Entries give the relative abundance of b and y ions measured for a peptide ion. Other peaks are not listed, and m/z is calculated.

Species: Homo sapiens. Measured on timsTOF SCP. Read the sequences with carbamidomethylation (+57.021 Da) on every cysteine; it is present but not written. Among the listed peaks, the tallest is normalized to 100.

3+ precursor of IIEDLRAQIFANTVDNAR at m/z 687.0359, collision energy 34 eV
360.199 42 y3
395.196 53 y7²⁺
470.267 38 b8²⁺
471.245 34 b4
475.226 70 y4
574.294 33 y5
675.342 28 y6
738.389 32 y13²⁺
789.385 36 y7
794.931 31 y14²⁺
811.467 22 b7
852.445 19 y15²⁺
860.422 26 y8
916.966 100 y16²⁺
939.526 28 b8
973.508 45 y17²⁺
1007.490 32 y9
1052.610 28 b9
1199.678 50 b10
1270.715 26 b11

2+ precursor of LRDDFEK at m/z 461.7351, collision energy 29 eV
270.192 37 b2
276.155 50 y2
385.219 24 b3
423.224 36 y3
500.246 100 b4
538.251 32 y4
647.315 58 b5
653.278 38 y5
776.357 71 b6
809.379 23 y6

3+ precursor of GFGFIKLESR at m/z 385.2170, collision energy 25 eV
262.151 61 y2
391.194 58 y3
475.277 84 y8²⁺
504.278 73 y4
632.373 81 y5
745.457 100 y6

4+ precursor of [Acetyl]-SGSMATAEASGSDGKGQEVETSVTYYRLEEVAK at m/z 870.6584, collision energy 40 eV
274.103 47 b3
405.144 100 b4
476.181 45 b5
577.229 20 b6
848.345 34 b9
1251.479 5 b14